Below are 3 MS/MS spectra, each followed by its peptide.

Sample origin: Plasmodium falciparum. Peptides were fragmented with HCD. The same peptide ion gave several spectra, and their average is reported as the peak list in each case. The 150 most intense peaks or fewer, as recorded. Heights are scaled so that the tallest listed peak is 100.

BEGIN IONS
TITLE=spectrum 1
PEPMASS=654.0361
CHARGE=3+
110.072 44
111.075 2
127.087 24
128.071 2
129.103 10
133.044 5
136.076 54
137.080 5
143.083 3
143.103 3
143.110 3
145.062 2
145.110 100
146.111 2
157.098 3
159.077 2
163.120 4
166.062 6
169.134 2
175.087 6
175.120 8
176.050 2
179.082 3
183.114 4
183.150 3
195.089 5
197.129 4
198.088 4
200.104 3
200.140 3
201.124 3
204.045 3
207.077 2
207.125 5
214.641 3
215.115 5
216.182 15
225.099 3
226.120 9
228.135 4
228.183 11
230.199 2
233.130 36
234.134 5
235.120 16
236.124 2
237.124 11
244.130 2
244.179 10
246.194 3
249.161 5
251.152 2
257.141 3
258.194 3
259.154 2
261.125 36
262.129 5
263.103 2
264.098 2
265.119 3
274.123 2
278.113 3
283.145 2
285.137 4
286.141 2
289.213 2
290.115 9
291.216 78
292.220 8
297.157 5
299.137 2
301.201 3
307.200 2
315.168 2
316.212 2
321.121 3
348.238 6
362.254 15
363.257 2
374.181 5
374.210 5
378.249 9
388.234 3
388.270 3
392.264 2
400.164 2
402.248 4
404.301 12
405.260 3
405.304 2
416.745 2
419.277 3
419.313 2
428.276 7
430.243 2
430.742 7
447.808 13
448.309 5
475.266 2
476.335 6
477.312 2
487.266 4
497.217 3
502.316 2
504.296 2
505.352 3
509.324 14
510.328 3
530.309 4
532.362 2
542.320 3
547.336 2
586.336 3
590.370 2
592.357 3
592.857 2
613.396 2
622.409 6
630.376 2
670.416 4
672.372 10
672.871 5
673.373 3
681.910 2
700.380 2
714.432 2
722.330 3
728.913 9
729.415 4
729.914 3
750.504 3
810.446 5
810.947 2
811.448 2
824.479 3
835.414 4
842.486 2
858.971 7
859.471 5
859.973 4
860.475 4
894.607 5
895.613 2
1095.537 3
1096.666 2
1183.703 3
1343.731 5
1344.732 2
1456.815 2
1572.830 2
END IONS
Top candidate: [iTRAQ4plex]-VPYIC[Carbamidomethyl]SSDK[iTRAQ4plex]IFAK[iTRAQ4plex]
Est. probability: 0.99
Cleavages seen: 11 of 12
Ions assigned: intact tag 145.110, y1 291.216, immonium Y 136.076, a1 216.182, y2 362.254, y3 509.324, y5(2+) 447.808, b1 244.179, y9(2+) 672.372, y10(2+) 728.913, y1+i 292.220, y12(2+) 858.971, y4 622.409, PYI internal 374.210, y12(2+)+i 859.471, y5(2+)+i 448.309, y11(2+) 810.446, immonium C(cam) 133.044, y9(2+)+i 672.871, immonium Y+i 137.080, y9 1343.731, y5 894.607, y12(2+)+2i 859.973, y10(2+)+i 729.415, y12(2+)+3i 860.475, y8(2+) 592.357, y9(2+)+2i 673.373, y3+i 510.328, y8 1183.703, y10(2+)+2i 729.914, y2+i 363.257, y1(2+) 146.111, y8(2+)+i 592.857, SDK[iTRAQ4plex] internal 475.266, y11(2+)+i 810.947, y7 1096.666, y5+i 895.613, b3 504.296, y10 1456.815, y9+i 1344.732, y11(2+)+2i 811.448

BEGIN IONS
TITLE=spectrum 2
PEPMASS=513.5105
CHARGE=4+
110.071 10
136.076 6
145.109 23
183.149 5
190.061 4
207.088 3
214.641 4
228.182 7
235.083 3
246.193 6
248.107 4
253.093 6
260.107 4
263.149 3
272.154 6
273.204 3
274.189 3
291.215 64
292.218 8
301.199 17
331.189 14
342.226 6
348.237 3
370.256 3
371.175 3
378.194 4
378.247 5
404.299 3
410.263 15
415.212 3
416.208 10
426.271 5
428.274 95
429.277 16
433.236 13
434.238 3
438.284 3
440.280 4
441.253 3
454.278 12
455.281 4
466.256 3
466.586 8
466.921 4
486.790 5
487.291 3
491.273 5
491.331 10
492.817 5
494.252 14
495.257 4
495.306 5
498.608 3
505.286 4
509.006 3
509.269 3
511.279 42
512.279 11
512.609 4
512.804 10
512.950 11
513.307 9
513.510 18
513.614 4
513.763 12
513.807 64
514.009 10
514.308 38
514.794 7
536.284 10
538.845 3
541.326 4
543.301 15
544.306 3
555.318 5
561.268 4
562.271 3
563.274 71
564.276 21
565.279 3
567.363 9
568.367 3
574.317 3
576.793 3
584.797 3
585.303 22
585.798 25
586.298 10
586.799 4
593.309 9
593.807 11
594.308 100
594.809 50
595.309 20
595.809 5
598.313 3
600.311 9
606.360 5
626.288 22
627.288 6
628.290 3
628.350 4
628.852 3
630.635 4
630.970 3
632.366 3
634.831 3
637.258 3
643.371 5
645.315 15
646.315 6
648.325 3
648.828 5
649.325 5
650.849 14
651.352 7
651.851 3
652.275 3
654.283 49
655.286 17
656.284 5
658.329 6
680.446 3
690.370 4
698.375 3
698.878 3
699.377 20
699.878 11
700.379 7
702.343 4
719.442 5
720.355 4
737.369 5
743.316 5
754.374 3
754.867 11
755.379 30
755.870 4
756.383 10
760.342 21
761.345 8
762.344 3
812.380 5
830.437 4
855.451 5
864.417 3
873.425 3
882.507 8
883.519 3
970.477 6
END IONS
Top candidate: [iTRAQ4plex]-WYC[Carbamidomethyl]PIC[Carbamidomethyl]K[iTRAQ4plex]PDDHK[iTRAQ4plex]
Est. probability: 0.99
Cleavages seen: 10 of 11
Ions assigned: y7(2+) 594.308, y2 428.274, y1 291.215, y7(2+)+i 594.809, b3 654.283, y5 755.379, y7-NH3(2+) 585.798, intact tag 145.109, a3 626.288, y7-H2O(2+) 585.303, y9(2+) 699.377, y7(2+)+2i 595.309, prec(4+) 513.510, b3+i 655.286, y2+i 429.277, C[Carbamidomethyl]K[iTRAQ4plex]PD internal 645.315, y3 543.301, y2-H2O 410.263, y8(2+) 650.849, b1 331.189, b2 494.252, C[Carbamidomethyl]K[iTRAQ4plex] internal 433.236, prec(4+)+i 513.763, y9(2+)+i 699.878, b9(2+) 754.867, y7-NH3(2+)+i 586.298, immonium H 110.071, prec(4+)+2i 514.009, y5+i 756.383, K[iTRAQ4plex]PDD internal 600.311, y1+i 292.218, y9(3+) 466.586, y9(2+)+2i 700.379, y8(2+)+i 651.352, a3+i 627.288, immonium Y 136.076, C[Carbamidomethyl]K[iTRAQ4plex]PD internal+i 646.315, y4 658.329, DH internal 253.093, y3(2+) 272.154, y5-H2O 737.369, b7(2+)+i 649.325, b7(2+) 648.828, y7(2+)+3i 595.809, PIC[Carbamidomethyl]K[iTRAQ4plex]PD internal 855.451, PIC[Carbamidomethyl]K[iTRAQ4plex] internal 643.371, b3+2i 656.284, b10(2+) 812.380, y2(2+) 214.641, y9-H2O(2+) 690.370, b2+i 495.257, y7-NH3(2+)+2i 586.799, y6-H2O(2+) 505.286, y9(3+)+i 466.921, y5(2+) 378.194, a3+2i 628.290, K[iTRAQ4plex]P internal 370.256, y8(2+)+2i 651.851, y1-NH3 274.189, a2 466.256, b5 864.417, y3-H2O(2+) 263.149, y1-H2O 273.204, y3+i 544.306, prec-H2O(4+) 509.006, C[Carbamidomethyl]K[iTRAQ4plex] internal+i 434.238, C[Carbamidomethyl]PI internal 371.175

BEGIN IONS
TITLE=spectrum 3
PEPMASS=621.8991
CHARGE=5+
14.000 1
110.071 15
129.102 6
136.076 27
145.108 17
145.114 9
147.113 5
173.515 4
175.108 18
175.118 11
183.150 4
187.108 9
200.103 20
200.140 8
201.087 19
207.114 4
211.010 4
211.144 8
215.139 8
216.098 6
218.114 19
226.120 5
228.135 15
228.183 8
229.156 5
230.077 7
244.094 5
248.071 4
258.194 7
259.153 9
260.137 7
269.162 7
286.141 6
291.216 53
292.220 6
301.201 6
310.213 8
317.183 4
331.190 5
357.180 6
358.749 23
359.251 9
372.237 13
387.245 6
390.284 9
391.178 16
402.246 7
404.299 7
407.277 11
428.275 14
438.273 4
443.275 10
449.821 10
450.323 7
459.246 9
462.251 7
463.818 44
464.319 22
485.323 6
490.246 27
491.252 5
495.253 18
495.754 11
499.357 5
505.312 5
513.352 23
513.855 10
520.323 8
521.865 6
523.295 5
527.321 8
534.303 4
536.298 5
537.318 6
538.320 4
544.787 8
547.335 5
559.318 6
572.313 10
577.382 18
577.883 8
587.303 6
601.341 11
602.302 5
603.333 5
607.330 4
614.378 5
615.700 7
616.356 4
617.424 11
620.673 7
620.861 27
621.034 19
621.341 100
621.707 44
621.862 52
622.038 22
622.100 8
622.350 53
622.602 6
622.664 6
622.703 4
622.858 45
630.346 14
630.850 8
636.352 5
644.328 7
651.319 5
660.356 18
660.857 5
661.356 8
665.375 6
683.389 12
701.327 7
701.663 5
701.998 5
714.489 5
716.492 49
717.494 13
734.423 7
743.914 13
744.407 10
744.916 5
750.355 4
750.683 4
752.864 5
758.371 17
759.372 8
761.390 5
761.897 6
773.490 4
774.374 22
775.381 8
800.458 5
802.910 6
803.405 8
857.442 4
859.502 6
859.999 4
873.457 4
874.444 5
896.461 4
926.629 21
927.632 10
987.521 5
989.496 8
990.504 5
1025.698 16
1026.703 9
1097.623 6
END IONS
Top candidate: [iTRAQ4plex]-WQQGNVFSC[Carbamidomethyl]SVM[Oxidation]HEALHNHYTQK[iTRAQ4plex]
Est. probability: 0.99
Cleavages seen: 12 of 22
Ions assigned: y1 291.216, immonium Y 136.076, intact tag 145.108, b5 758.371, immonium H 110.071, y4 683.389, b2 459.246, y5-NH3 803.405, y3 520.323, b5+i 759.372, y10(3+) 462.251, y2-NH3 402.246, y16(3+) 701.327, b4 644.328, b3 587.303, y11(2+)+i 761.897, a3 559.318, y1+i 292.220, y4-H2O 665.375, y11(2+) 761.390, y16(3+)+2i 701.998, y11-NH3(2+) 752.864, y16(3+)+i 701.663, b1 331.190, y17(3+)+i 750.683, y17(3+) 750.355, b6 857.442